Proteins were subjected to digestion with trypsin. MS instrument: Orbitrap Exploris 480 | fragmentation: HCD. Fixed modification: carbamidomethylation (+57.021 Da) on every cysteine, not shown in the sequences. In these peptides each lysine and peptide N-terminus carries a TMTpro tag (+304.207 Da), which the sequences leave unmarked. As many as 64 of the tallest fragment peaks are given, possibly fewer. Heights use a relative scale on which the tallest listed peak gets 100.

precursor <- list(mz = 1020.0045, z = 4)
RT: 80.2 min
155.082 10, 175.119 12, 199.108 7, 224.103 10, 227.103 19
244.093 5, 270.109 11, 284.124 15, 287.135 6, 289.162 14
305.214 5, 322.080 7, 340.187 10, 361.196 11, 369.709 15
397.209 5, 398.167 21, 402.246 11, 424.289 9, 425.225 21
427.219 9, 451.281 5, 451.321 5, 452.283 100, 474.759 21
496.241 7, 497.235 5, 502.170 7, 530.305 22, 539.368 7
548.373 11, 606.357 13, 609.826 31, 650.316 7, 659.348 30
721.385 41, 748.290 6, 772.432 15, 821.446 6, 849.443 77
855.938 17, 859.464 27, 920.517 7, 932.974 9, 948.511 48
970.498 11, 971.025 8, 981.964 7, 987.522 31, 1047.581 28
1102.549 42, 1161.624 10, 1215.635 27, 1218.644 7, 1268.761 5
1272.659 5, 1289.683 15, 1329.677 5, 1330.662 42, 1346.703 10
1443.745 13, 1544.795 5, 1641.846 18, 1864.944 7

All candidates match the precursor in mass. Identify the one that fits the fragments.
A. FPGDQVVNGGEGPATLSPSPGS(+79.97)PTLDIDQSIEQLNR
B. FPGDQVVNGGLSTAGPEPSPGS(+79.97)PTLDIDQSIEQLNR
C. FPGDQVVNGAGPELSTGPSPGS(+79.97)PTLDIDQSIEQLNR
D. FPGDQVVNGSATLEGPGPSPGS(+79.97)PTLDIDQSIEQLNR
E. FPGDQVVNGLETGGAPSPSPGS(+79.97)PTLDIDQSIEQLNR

Selected: C, FPGDQVVNGAGPELSTGPSPGS(+79.97)PTLDIDQSIEQLNR.

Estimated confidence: 0.98
Assigned peaks:
175.119  y1
289.162  y2
402.246  y3
530.305  y4
659.348  y5
772.432  y6
859.464  y7
987.522  y8
1102.549  y9
1215.635  y10
1330.662  y11
1544.795  y13
1641.846  y14
981.964  y17^2
452.283  b1
606.357  b3
721.385  b4
849.443  b5
948.511  b6
1047.581  b7
1161.624  b8
1218.644  b9
1289.683  b10
1346.703  b11
1443.745  b12
970.498  y8-NH3
855.938  y15-H3PO4^2
1864.944  y17-H3PO4
932.974  y17-H3PO4^2
1272.659  b10-NH3
1329.677  b11-NH3
424.289  a1
821.446  a5
920.517  a6
155.082  int(PG)
199.108  int(PT)
227.103  int(PE)
244.093  int(DQ)
270.109  int(PGD)
284.124  int(GPE)
322.080  int(PGS(+79.97))
340.187  int(PEL)
397.209  int(GPEL)
398.167  int(PGDQ)
427.219  int(PELS)
497.235  int(PGDQV)
305.214  intact tag